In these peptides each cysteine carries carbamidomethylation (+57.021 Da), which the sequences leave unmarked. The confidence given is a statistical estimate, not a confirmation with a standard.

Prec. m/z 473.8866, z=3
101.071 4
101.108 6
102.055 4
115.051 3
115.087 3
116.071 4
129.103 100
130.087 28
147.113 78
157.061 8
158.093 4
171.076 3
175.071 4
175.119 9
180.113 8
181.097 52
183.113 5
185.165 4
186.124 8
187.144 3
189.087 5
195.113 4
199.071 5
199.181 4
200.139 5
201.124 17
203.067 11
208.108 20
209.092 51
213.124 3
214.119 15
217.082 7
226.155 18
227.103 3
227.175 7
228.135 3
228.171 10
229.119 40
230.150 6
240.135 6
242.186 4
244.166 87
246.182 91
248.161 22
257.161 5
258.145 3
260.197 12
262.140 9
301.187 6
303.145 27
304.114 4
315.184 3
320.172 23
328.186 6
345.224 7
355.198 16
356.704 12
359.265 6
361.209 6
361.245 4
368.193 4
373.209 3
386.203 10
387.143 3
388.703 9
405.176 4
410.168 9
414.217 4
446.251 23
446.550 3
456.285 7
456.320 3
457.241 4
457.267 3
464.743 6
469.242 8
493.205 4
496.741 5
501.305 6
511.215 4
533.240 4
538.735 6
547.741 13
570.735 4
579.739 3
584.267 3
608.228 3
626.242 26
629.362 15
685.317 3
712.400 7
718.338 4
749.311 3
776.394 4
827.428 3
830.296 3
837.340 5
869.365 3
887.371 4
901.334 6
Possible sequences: {"QPSDTDM[Oxidation]GAKEPK": 0.99}
Mods: oxidation on M7 | Monoisotopic mass: 1418.6348 Da | Intensity explained: 47% | Bond coverage: 7 of 12 | Neutral mass: 1418.638 Da | Residues the ladder does not order: Q1-D4, T5-D6, G8-A9
Fragment ions: a1 at 101.07; imm K at 101.11; imm E at 102.06; y1-H2O at 129.10; y1-NH3 at 130.09; y1 at 147.11; b2-H2O at 208.11; b2-NH3 at 209.09; y2-H2O at 226.16; y2 at 244.17; internal GAK at 257.16; internal SDT at 304.11; y6++ at 315.18; y3-H2O at 355.20; y7-CH4SO++ at 356.70; y3 at 373.21; internal GAKE at 386.20; y7++ at 388.70; b4-H2O at 410.17; y9-CH4SO++ at 464.74; y9++ at 496.74; y4 at 501.31; b5-H2O at 511.22; b11-H2O++ at 579.74; b6-H2O at 626.24; y6 at 629.36; y7-CH4SO at 712.40; y7 at 776.39; y8-CH4SO at 827.43; b8-H2O at 830.30; b9-H2O at 901.33

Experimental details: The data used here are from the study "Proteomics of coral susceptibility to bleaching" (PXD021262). Recorded for this sample: organism: Montipora capitata; material: coral tissue and skeletal matrix. The protein sample was treated with trypsin for digestion. Instrument used: Q Exactive. Fragmentation used: HCD.